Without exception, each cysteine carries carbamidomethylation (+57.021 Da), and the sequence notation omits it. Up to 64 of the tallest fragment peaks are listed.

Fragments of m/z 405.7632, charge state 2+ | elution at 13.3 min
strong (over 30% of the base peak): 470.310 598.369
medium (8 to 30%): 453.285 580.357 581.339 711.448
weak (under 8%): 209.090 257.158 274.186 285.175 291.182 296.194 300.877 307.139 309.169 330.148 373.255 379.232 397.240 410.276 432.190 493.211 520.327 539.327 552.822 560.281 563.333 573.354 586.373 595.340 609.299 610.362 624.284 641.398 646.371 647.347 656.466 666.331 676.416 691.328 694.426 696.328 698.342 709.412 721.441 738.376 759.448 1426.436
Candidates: {"VLQPVVR": 0.99}
Modifications: none | Elemental formula: C37H67N11O9 | Calculated monoisotopic mass: 809.5123 Da | Precursor error: -0.6 ppm | Intensity explained: 77% | Backbone bonds with an ion: 5 of 6 | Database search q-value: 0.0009 | Measured neutral mass: 809.512 Da | Stretches of unproven order: V6-R7
Peak labels: y2 (274.186), y3 (373.255), y4 (470.310), y5 (598.369), y6 (711.448), y2-NH3 (257.158), y4-NH3 (453.285), y5-NH3 (581.339), y6-NH3 (694.426), int. PVV (296.194)

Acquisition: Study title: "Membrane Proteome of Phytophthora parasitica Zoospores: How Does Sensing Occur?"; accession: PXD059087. Sampled organism(s): Phytophthora nicotianae. The proteins were cleaved with trypsin. Acquired on timsTOF Pro.